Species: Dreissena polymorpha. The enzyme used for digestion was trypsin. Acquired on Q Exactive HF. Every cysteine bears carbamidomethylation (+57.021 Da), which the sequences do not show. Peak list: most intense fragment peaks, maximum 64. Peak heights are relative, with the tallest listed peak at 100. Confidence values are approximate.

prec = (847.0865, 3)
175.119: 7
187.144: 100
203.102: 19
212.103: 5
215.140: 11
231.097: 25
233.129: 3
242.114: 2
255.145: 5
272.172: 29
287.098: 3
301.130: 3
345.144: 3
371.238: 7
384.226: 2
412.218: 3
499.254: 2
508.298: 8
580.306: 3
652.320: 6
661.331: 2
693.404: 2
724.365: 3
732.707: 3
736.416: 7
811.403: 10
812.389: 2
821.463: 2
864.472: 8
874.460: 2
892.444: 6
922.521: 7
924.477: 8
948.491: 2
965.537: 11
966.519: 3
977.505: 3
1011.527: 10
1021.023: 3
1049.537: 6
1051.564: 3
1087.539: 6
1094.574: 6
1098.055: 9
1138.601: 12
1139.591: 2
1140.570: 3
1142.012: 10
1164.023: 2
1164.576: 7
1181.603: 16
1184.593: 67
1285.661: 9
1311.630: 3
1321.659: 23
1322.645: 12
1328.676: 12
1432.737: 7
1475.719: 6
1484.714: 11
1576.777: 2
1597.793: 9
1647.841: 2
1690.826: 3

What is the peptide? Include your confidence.
* TENPGSGLSVLYHPYLSSTYTPR (99%)

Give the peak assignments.
175.119 -> y1+; 203.102 -> a2+; 212.103 -> int(NP); 231.097 -> b2+; 242.114 -> int(PGS); 255.145 -> y2-NH3+; 272.172 -> y2+; 301.130 -> int(YH); 345.144 -> b3+; 412.218 -> int(PGSGL); 499.254 -> int(PGSGLS); 652.320 -> y11-H2O++; 661.331 -> y11++; 724.365 -> y6+; 811.403 -> y7+; 892.444 -> y15++; 924.477 -> y8+; 977.505 -> y17++; 1021.023 -> y18++; 1049.537 -> y19++; 1087.539 -> y9+; 1098.055 -> y20++; 1184.593 -> y10+; 1321.659 -> y11+; 1484.714 -> y12+; 1597.793 -> y13+

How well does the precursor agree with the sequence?
m/z (calc) = 847.0870; error = -0.5 ppm.

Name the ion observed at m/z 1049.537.
That peak, m/z 1049.537, is y19++: the last 19 residues (GSGLSVLYHPYLSSTYTPR), charge 2+.

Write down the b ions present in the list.
b2 and b3.

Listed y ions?
y1, y2, y6, y7, y8, y9, y10, y11, y12, y13, y15, y17, y18, y19 and y20.